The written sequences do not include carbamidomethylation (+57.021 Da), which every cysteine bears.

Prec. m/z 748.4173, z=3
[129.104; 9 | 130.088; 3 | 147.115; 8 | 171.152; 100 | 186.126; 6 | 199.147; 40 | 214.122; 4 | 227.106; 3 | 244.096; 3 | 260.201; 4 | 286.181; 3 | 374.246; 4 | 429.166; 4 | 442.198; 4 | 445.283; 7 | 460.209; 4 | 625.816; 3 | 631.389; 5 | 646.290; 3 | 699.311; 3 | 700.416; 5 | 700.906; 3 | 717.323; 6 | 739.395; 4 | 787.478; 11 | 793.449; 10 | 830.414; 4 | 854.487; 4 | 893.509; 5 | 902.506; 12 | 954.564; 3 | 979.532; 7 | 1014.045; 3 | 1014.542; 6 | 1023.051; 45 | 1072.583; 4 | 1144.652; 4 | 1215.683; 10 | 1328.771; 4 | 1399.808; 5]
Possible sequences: {"VVSGDSLWAIANKN[+0.9840]GVSVANLK": "99%"}
Mods: deamidation on N14
Chemical formula: C99H163N27O32
Theoretical neutral mass: 2242.1957 Da
Bond coverage: 16 of 21
Precursor neutral mass: 2242.230 Da
Residues whose order the peaks leave open: G4-D5, S6-L7, N12-K13, G15-V16, S17-V18
Fragment annotation: 129.104 -> y1-H2O, 130.088 -> y1-NH3, 147.115 -> y1, 171.152 -> a2, 199.147 -> b2, 260.201 -> y2, 286.181 -> b3, 374.246 -> y3, 445.283 -> y4, 631.389 -> y6, 787.478 -> y8, 793.449 -> y15 2+, 893.509 -> y17 2+, 902.506 -> y9, 979.532 -> y19 2+, 1014.045 -> y20-H2O 2+, 1014.542 -> y20-NH3 2+, 1023.051 -> y20 2+, 1072.583 -> y21 2+, 1144.652 -> y11, 1215.683 -> y12, 1328.771 -> y13, 1399.808 -> y14

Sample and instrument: The sample: material: bacterial cells; medium: meat simulation medium; time: exponential growth phase. enzyme=trypsin. The spectra come from Q Exactive HF-X, and fragmentation was by HCD.